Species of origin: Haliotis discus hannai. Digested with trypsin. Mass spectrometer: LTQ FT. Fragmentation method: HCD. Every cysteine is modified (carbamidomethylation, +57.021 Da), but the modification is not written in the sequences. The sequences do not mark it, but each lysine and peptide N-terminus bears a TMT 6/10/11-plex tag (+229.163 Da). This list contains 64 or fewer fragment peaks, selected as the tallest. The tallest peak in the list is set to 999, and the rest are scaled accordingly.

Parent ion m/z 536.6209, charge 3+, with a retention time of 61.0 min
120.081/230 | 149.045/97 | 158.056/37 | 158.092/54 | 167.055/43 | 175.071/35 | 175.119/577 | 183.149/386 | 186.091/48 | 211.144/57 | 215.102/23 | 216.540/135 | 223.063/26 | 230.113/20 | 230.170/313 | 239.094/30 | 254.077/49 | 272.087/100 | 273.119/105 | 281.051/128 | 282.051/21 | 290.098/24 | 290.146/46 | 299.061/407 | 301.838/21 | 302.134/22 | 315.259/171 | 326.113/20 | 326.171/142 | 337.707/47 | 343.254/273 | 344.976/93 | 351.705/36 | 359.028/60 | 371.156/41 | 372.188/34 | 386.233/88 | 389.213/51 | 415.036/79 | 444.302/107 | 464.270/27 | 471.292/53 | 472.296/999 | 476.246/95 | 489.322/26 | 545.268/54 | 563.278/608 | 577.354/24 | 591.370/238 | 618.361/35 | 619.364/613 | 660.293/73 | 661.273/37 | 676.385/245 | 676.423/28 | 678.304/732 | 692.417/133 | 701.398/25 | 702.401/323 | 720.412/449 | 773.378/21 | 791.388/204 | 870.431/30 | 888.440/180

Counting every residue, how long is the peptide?
12 amino acid residues.

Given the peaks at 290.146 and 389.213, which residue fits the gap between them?
Taking the difference yields 99.067, in agreement with valine (V), residue mass 99.068.

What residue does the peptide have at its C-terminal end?
Arginine (R)

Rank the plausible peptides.
IEFTPIDSSVDR (confidence 99%)

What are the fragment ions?
120.081 → imm(F)
158.092 → y_1-NH3+
175.071 → internal-SS
175.119 → y_1+
183.149 → internal-PI-CO
211.144 → internal-PI
215.102 → internal-VD
230.113 → y_4-NH3++
230.170 → whole tag
272.087 → internal-DSS-H2O
273.119 → y_2-NH3+
290.098 → internal-DSS
290.146 → y_2+
302.134 → internal-SVD
315.259 → a_1+
326.171 → internal-PID
343.254 → b_1+
372.188 → y_3-NH3+
389.213 → y_3+
444.302 → a_2+
472.296 → b_2+
476.246 → y_4+
545.268 → y_5-H2O+
563.278 → y_5+
591.370 → a_3+
619.364 → b_3+
660.293 → y_6-H2O+
661.273 → y_6-NH3+
678.304 → y_6+
692.417 → a_4+
702.401 → b_4-H2O+
720.412 → b_4+
773.378 → y_7-H2O+
791.388 → y_7+
870.431 → y_8-H2O+
888.440 → y_8+

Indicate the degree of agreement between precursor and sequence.
Taking 536.6208 as the calculated m/z, the error equals +0.2 ppm.

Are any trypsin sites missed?
No.

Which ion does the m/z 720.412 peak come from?
The ion b_4+ accounts for m/z 720.412: the first 4 residues (IEFT), charge 1+.